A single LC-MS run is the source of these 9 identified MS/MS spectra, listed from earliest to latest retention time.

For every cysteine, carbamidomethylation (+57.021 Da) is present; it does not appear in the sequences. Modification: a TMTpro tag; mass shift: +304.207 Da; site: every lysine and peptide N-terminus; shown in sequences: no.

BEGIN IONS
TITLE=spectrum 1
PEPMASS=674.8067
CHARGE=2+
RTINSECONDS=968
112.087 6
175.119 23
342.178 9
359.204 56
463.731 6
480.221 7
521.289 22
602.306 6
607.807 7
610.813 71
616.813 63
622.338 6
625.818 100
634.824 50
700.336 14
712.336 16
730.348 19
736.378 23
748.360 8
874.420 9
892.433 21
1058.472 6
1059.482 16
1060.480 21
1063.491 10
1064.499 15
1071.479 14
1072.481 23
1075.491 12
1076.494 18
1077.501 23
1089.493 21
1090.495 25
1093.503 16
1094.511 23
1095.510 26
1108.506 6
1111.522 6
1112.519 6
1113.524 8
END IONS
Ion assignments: {"175.12": "y1", "359.20": "y3", "521.29": "b2", "622.34": "b3", "736.38": "b4", "342.18": "y3-NH3", "730.35": "y7-H3PO4", "892.43": "b6-H3PO4", "625.82": "precursor-H3PO4^2", "112.09": "R-NH3 immonium"}
Ranked matches: {"TDTNSS[+79.9663]PSR": "highly likely", "TDTNS[+79.9663]SPSR": "less likely"}
Cleavages seen: 5 of 8; Neutral mass: 1347.599 Da; Order not fixed by the main ion series: T1-D2, S5-S6, P7-S8

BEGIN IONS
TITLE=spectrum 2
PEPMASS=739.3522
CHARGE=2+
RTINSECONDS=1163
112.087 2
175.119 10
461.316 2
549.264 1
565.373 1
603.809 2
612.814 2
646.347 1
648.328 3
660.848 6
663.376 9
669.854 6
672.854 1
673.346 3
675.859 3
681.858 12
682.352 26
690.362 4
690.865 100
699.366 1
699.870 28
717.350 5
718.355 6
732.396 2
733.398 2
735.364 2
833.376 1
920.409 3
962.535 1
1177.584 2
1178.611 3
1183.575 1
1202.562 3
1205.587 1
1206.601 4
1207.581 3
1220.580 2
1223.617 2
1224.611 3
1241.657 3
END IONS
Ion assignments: {"175.12": "y1", "549.26": "y5", "648.33": "y6", "461.32": "b1", "663.38": "b3", "717.35": "y7-H3PO4", "646.35": "b3-NH3", "732.40": "b4-H3PO4", "690.36": "precursor-H3PO4^2", "112.09": "R-NH3 immonium"}
Ranked matches: {"RSDS[+79.9663]VSASER": "highly likely"}
Cleavages seen: 5 of 9; Neutral mass: 1476.690 Da; Order not fixed by the main ion series: S2-D3, S6-E9

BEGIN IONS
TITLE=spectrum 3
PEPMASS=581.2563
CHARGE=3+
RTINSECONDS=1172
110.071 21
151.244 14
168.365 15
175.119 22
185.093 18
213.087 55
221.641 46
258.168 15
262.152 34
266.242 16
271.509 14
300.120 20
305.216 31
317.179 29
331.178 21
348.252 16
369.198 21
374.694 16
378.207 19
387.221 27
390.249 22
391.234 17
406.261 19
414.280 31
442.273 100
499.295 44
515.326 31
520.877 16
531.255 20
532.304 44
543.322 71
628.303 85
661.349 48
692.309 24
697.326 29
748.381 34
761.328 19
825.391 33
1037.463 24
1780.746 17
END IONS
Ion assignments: {"175.12": "y1", "262.15": "y2", "692.31": "y6", "442.27": "b1", "221.64": "b1^2", "543.32": "b2", "378.21": "b4^2", "531.26": "y5-CH4SO", "628.30": "y6-CH4SO", "761.33": "y7-H3PO4", "369.20": "b4-H2O^2", "414.28": "a1", "515.33": "a2", "110.07": "H immonium", "305.22": "tag ion"}
Ranked matches: {"HTPDQS[+79.9663]PGM[+15.9949]ESR": "almost certain"}
Cleavages seen: 6 of 11; Neutral mass: 1740.747 Da; Order not fixed by the main ion series: P3-D4, Q5-S6, P7-E10

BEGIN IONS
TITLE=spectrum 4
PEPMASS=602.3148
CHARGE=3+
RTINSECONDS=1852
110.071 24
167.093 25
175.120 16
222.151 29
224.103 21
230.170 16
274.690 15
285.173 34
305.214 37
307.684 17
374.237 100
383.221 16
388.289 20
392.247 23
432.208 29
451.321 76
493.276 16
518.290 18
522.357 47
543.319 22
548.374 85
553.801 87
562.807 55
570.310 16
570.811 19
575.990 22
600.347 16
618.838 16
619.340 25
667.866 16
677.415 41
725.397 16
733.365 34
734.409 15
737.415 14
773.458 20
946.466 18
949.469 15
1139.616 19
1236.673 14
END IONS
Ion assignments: {"175.12": "y1", "1139.62": "y10", "570.31": "y10^2", "1236.67": "y11", "618.84": "y11^2", "305.21": "tag ion", "570.81": "y10^2 iso1"}
Ranked matches: {"S[+79.9663]PPEPRSEVVPAR": "highly likely"}
Cleavages seen: 3 of 12; Neutral mass: 1803.923 Da; Order not fixed by the main ion series: S1-P2, E4-A12

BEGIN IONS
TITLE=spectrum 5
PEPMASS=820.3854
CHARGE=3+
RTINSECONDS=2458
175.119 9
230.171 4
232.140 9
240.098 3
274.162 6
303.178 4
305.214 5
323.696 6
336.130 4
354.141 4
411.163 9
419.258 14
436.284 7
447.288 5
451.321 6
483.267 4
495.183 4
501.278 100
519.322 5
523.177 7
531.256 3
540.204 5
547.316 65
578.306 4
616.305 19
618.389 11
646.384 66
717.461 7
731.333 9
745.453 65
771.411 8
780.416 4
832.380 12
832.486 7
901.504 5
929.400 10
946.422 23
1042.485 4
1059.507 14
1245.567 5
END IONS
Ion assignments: {"175.12": "y1", "232.14": "y2", "303.18": "y3", "501.28": "y5", "616.31": "y6", "731.33": "y7", "832.38": "y8", "946.42": "y9", "1059.51": "y10", "1245.57": "y12", "419.26": "b1", "547.32": "b2", "646.38": "b3", "745.45": "b4", "832.49": "b5", "483.27": "y5-H2O", "929.40": "y9-NH3", "1042.49": "y10-NH3", "901.50": "b6-H3PO4", "519.32": "a2", "618.39": "a3", "717.46": "a4", "305.21": "tag ion"}
Ranked matches: {"NQVVSS[+79.9663]TNGELNTDDPTAGR": "highly likely", "NQVVSST[+79.9663]NGELNTDDPTAGR": "less likely"}
Cleavages seen: 15 of 19; Neutral mass: 2458.134 Da; Order not fixed by the main ion series: S6-N8, G9-E10, P16-T17

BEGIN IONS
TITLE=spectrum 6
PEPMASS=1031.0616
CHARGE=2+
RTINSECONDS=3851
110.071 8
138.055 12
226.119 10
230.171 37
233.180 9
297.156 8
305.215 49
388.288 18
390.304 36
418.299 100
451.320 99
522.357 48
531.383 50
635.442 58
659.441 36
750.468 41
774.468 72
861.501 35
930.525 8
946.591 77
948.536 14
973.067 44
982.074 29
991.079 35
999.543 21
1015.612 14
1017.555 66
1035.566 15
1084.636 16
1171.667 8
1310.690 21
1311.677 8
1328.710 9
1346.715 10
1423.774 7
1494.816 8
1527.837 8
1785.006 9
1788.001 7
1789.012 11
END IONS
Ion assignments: {"451.32": "y1", "522.36": "y2", "635.44": "y3", "750.47": "y4", "946.59": "y6", "418.30": "b1", "531.38": "b2", "659.44": "b3", "774.47": "b4", "861.50": "b5", "948.54": "b6", "1015.61": "y7-H3PO4", "930.53": "b6-H2O", "1017.56": "b7-H3PO4", "1328.71": "b10-H3PO4", "390.30": "a1", "982.07": "precursor-H3PO4^2", "305.22": "tag ion"}
Ranked matches: {"LLQDSSS[+79.9663]PVDLAK": "almost certain"}
Cleavages seen: 11 of 12; Neutral mass: 2060.109 Da; Order not fixed by the main ion series: P8-V9

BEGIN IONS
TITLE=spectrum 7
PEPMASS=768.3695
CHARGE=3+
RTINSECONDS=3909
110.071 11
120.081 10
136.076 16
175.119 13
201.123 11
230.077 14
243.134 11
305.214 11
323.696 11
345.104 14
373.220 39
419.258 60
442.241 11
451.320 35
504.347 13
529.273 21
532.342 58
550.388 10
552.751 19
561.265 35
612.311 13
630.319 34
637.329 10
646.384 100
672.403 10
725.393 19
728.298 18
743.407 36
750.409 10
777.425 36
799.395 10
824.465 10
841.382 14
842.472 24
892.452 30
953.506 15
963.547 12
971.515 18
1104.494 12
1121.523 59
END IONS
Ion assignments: {"175.12": "y1", "373.22": "y3", "728.30": "y6", "841.38": "y7", "419.26": "b1", "532.34": "b2", "646.38": "b3", "777.43": "b4", "892.45": "b5", "1121.52": "b7", "442.24": "y4-H3PO4", "529.27": "y5-H3PO4", "630.32": "y6-H3PO4", "743.41": "y7-H3PO4", "842.47": "y8-H3PO4", "971.52": "y9-H3PO4", "1104.49": "b7-NH3", "504.35": "a2", "230.08": "DN internal", "243.13": "LE internal", "345.10": "DND internal", "305.21": "tag ion"}
Ranked matches: {"NINMDNDLEVLTSS[+79.9663]PTR": "almost certain"}
Cleavages seen: 10 of 16; Neutral mass: 2302.087 Da; Order not fixed by the main ion series: N6-D7, L8-V10, T12-S14, P15-T16

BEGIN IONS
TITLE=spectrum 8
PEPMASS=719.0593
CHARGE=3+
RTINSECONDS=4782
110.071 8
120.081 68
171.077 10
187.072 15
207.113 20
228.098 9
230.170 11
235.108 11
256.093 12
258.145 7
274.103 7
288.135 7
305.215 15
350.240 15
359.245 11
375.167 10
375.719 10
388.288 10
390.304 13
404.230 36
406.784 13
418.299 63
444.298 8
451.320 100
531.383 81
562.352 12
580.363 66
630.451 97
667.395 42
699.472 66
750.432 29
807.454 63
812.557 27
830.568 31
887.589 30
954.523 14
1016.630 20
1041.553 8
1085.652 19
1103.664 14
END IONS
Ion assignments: {"451.32": "y1", "580.36": "y2", "667.40": "y3", "418.30": "b1", "531.38": "b2", "630.45": "b3", "830.57": "b5", "887.59": "b6", "1016.63": "b7", "1103.66": "b8", "562.35": "y2-H2O", "750.43": "y4-H3PO4", "375.72": "y4-H3PO4^2", "807.45": "y5-H3PO4", "404.23": "y5-H3PO4^2", "954.52": "y6-H3PO4", "1041.55": "y7-H3PO4", "699.47": "b4-H2O", "812.56": "b5-H2O", "1085.65": "b8-H2O", "390.30": "a1", "187.07": "GE internal", "207.11": "SF-CO internal", "235.11": "SF internal", "256.09": "GES-H2O internal", "258.15": "SIG internal", "274.10": "GES internal", "120.08": "F immonium", "305.22": "tag ion"}
Ranked matches: {"ILVSIGESFGT[+79.9663]SEK": "highly likely", "ILVSIGESFGTS[+79.9663]EK": "less likely"}
Cleavages seen: 10 of 13; Neutral mass: 2154.156 Da; Order not fixed by the main ion series: S4-I5, F9-T11

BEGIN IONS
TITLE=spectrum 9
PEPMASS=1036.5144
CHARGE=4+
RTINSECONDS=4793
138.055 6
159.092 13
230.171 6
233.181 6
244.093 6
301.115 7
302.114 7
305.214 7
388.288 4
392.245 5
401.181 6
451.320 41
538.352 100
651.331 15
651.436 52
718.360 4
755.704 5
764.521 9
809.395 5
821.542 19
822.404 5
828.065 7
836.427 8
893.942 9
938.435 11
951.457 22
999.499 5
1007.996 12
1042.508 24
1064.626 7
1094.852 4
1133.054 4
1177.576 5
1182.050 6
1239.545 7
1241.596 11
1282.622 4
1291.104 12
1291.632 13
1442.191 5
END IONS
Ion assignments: {"451.32": "y1", "538.35": "y2", "651.44": "y3", "764.52": "y4", "821.54": "y5", "1064.63": "y7", "392.25": "b1", "651.33": "b4", "809.40": "b6", "938.44": "b7", "1239.55": "b9", "836.43": "b10^2", "893.94": "b11^2", "951.46": "b12^2", "1008.00": "b13^2", "1042.51": "b14-H3PO4^2", "1241.60": "b18-H3PO4^2", "244.09": "DQ internal", "301.12": "DQG internal", "302.11": "WD internal", "401.18": "VWD internal", "159.09": "W immonium", "305.21": "tag ion"}
Ranked matches: {"SSGDGTEWDKDDLS[+79.9663]PTAEVWDVDQGLISK": "highly likely"}
Cleavages seen: 15 of 28; Neutral mass: 4142.028 Da; Order not fixed by the main ion series: S2-D4, G5-T6, W8-D9, S14-V22, D23-Q24

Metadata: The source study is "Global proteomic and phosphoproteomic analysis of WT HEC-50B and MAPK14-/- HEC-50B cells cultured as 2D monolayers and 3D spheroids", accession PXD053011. The sample comes from Homo sapiens. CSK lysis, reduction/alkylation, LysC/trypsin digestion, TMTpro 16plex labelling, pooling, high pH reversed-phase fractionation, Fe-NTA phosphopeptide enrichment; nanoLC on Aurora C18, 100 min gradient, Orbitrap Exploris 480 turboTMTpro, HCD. Experimental condition: strain: HEC-50B; material: cells; time: 12 days culture; extract: phosphopeptides (Fe-NTA enrichment); mixed conditions: wild type and MAPK14 knockout, 2D monolayer and 3D spheroid; fraction: 3. Digestion was done with trypsin. Instrument: Orbitrap Exploris 480; fragmentation: HCD.